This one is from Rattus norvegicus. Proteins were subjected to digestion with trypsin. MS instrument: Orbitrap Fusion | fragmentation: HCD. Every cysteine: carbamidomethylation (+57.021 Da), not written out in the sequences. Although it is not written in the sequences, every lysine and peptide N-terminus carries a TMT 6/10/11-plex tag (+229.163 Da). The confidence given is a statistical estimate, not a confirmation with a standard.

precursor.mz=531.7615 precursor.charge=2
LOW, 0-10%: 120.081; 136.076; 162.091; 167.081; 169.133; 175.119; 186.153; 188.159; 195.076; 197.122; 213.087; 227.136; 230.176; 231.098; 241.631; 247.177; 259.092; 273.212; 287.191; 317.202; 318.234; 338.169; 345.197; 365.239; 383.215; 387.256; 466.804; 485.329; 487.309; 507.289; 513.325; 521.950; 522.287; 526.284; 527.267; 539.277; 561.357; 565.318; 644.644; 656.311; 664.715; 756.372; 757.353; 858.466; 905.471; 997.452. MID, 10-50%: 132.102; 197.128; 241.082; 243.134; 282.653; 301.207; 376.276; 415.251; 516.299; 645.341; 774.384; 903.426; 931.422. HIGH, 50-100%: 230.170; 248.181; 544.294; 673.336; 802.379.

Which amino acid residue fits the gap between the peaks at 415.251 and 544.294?
They sit 129.043 apart, and that matches glutamate (E) (residue mass 129.043).

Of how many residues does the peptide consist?
7 residues long.

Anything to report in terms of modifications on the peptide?
Modifications to report: none.

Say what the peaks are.
132.102 = y1 +I; 301.207 = b1 +A; 415.251 = b2 +N; 544.294 = b3 +E; 673.336 = b4 +E; 802.379 = b5 +E; 931.422 = b6 +E; 243.134 = y2-H2O; 526.284 = b3-H2O; 527.267 = b3-NH3; 656.311 = b4-NH3; 273.212 = a1; 387.256 = a2; 516.299 = a3; 645.341 = a4; 774.384 = a5; 903.426 = a6; 231.098 = internal-EE-CO; 241.082 = internal-EE-H2O; 259.092 = internal-EE; 230.170 = whole tag

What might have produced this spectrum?
ANEEEEI (prob. 0.98)

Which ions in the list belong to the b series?
b1, b2, b3, b4, b5 and b6.

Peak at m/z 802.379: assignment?
The peak at m/z 802.379 is the ion b5, which here means the first 5 residues (ANEEE), charge 1+.